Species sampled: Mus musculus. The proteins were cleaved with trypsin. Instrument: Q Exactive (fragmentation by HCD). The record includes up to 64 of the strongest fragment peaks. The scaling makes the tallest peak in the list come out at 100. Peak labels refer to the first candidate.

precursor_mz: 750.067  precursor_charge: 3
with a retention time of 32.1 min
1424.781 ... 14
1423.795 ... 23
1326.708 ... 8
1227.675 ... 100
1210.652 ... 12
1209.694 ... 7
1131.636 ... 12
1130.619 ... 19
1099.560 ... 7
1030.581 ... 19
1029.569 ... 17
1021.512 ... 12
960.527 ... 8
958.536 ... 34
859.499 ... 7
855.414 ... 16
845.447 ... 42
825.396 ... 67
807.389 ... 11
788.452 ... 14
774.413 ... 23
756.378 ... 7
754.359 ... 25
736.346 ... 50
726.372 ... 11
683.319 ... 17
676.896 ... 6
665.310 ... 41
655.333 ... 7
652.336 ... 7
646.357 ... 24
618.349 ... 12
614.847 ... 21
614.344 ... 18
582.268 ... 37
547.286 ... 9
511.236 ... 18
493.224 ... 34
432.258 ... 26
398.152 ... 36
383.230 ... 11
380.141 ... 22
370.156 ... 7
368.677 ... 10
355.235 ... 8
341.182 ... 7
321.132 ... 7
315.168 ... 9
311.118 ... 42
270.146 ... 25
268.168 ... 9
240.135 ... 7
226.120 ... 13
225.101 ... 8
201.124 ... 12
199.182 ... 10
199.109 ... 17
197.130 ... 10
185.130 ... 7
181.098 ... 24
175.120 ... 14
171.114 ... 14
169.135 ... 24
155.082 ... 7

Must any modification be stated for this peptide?
Yes, this peptide has acetylation on the N-terminus.

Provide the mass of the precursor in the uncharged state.
The neutral mass is 2247.179 Da, from (m/z − 1.00728) × 3.

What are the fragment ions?
169.14: int. PV-CO, 171.11: int. PT-CO, 181.10: int. PT-H2O, 185.13: int. LA, 197.13: int. PV, 199.11: int. PT, 201.12: int. SL, 225.10: int. HS, 240.14: int. AAP, 268.17: int. APV, 270.15: int. PTA, 311.12: b2, 315.17: y5-NH3²⁺, 341.18: int. TAAP, 368.68: b7-H2O²⁺, 370.16: a3, 380.14: b3-H2O, 383.23: int. PTAL, 398.15: b3, 432.26: y3, 493.22: b4-H2O, 511.24: b4, 547.29: y4, 582.27: b5, 614.34: y11²⁺, 614.85: y11²⁺ 13C, 646.36: y5, 665.31: b6-H2O, 683.32: b6, 736.35: b7-H2O, 754.36: b7, 774.41: y6, 807.39: b8-H2O, 825.40: b8, 845.45: y7, 958.54: y8, 960.53: y19-H2O²⁺, 1021.51: b10, 1029.57: y9, 1130.62: y10, 1210.65: y11-NH3, 1227.68: y11, 1423.80: y13

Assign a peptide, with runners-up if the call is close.
[+42.0106]-MHSLATAAPVPTALAQVDREK (confidence 99%)

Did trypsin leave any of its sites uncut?
Missed cleavages: 1; C-terminal to R19.

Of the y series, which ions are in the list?
y3, y4, y5, y6, y7, y8, y9, y10, y11 and y13.

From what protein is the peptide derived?
CCR4-NOT transcription complex subunit 9 (Cnot9, Q9JKY0), residues 1 to 21.